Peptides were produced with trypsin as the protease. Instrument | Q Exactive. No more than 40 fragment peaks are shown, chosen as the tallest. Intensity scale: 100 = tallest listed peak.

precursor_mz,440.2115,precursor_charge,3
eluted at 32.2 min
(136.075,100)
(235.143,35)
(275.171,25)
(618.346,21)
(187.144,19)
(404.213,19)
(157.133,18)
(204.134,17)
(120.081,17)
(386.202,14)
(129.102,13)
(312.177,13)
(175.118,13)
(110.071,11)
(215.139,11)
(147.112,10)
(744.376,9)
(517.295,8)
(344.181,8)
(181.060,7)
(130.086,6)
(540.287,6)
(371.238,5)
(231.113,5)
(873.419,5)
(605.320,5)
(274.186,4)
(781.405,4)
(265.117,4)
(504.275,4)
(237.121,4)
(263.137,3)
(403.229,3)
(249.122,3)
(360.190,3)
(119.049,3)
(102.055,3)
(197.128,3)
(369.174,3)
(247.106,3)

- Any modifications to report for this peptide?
  Yes. Mods: oxidation on M4.

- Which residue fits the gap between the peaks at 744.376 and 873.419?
  The peaks are 129.043 apart, matching glutamate (E) with residue mass 129.043.

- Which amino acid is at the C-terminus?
  Arginine, i.e. R.

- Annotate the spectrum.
  157.13 = a2, 120.08 = imm. F, 312.18 = y2, 175.12 = y1, 110.07 = imm. H, 744.38 = y6, 344.18 = y5^2+, 540.29 = y4, 873.42 = y7, 102.06 = imm. E

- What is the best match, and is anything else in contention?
  AINM(ox)EGFVEHR 99%
Likely interfering peptide: VYTIEAGK, charge 2, m/z 440.74; its peaks: 147.11 = y1, 204.13 = y2, 263.14 = b2, 275.17 = y3, 404.21 = y4, 517.30 = y5, 618.35 = y6, 781.41 = y7